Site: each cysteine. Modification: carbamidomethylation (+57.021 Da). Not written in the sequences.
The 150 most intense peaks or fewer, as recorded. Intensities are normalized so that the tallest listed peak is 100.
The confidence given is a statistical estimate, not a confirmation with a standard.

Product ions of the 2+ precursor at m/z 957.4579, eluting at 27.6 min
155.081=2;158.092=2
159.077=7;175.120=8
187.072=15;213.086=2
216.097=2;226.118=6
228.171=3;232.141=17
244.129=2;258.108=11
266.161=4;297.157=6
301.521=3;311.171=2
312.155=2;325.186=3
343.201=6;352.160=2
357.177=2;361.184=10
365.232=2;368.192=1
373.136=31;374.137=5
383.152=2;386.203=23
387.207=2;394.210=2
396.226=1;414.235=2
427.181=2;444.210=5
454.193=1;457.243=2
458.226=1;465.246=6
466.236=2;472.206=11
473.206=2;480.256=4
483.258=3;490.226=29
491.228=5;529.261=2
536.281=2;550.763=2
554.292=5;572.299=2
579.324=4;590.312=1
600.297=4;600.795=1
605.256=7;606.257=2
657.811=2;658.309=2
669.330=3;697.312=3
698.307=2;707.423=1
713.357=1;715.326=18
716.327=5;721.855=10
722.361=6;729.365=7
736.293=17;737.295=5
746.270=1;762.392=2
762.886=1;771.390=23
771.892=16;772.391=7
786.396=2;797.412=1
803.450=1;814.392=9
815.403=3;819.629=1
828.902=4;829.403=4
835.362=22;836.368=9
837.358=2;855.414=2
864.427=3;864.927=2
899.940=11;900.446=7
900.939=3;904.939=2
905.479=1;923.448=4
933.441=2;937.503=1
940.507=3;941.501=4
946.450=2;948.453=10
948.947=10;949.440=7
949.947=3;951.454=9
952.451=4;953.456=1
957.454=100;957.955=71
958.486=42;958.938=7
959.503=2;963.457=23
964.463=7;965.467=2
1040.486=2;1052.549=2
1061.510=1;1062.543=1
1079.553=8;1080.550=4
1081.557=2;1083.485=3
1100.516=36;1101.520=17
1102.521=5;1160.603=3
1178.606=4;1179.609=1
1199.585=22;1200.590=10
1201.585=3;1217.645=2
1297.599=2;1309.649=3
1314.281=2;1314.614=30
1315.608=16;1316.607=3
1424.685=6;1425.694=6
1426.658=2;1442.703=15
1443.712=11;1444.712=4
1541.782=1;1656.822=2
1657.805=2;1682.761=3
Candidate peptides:
1. DAADVKDVHKVMDEEGR [high, 99%]
Elemental formula: C78H128N24O30S; Calculated mass: 1912.8949 Da; Explained intensity: 81%; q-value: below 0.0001; Protein's organism: Streptomyces peucetius; Measured neutral mass: 1912.901 Da
Peak assignments:
158.092 → y1-NH3
159.077 → a2
175.120 → y1
187.072 → b2
228.171 → int VK
232.141 → y2
244.129 → int KD
258.108 → b3
266.161 → int HK
352.160 → int DVH
357.177 → int AADV
361.184 → y3
365.232 → int VHK
373.136 → b4
374.137 → b4 13C
414.235 → int ADVK
444.210 → a5
454.193 → b5-H2O
458.226 → int DVKD
472.206 → b5
473.206 → b5 13C
480.256 → int KDVH
490.226 → y4
491.228 → y4 13C
550.763 → y9++
600.297 → b6
605.256 → y5
606.257 → y5 13C
657.811 → y11++
658.309 → y11++ 13C
697.312 → b7-H2O
698.307 → b7-NH3
715.326 → b7
716.327 → b7 13C
721.855 → y12++
722.361 → y12++ 13C
736.293 → y6
737.295 → y6 13C
762.392 → y13-H2O++
771.390 → y13++
771.892 → y13++ 13C
772.391 → y13++ 13C2
786.396 → a8
814.392 → b8
815.403 → b8 13C
828.902 → y14++
829.403 → y14++ 13C
835.362 → y7
836.368 → y7 13C
855.414 → y15-H2O++
864.427 → y15++
864.927 → y15++ 13C
899.940 → y16++
900.446 → y16++ 13C
933.441 → b9-H2O
948.453 → parent-H2O++
948.947 → parent-H2O++ 13C
949.440 → parent-H2O++ 13C2
949.947 → parent-H2O++ 13C3
951.454 → b9
952.451 → b9 13C
953.456 → b9 13C2
957.454 → parent++
957.955 → parent++ 13C
963.457 → y8
964.463 → y8 13C
965.467 → y8 13C2
1079.553 → b10
1080.550 → b10 13C
1081.557 → b10 13C2
1083.485 → y9-NH3
1100.516 → y9
1101.520 → y9 13C
1102.521 → y9 13C2
1160.603 → b11-H2O
1178.606 → b11
1179.609 → b11 13C
1199.585 → y10
1200.590 → y10 13C
1201.585 → y10 13C2
1297.599 → y11-NH3
1309.649 → b12
1314.614 → y11
1315.608 → y11 13C
1316.607 → y11 13C2
1424.685 → b13
1425.694 → b13 13C
1442.703 → y12
1443.712 → y12 13C
1444.712 → y12 13C2
1541.782 → y13
1656.822 → y14
1682.761 → b15

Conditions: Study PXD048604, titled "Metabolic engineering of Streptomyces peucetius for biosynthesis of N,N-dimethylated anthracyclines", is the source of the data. Source organism: Streptomyces peucetius subsp. caesius. The proteins underwent trypsin digestion. Data were collected with HCD fragmentation on Q Exactive HF.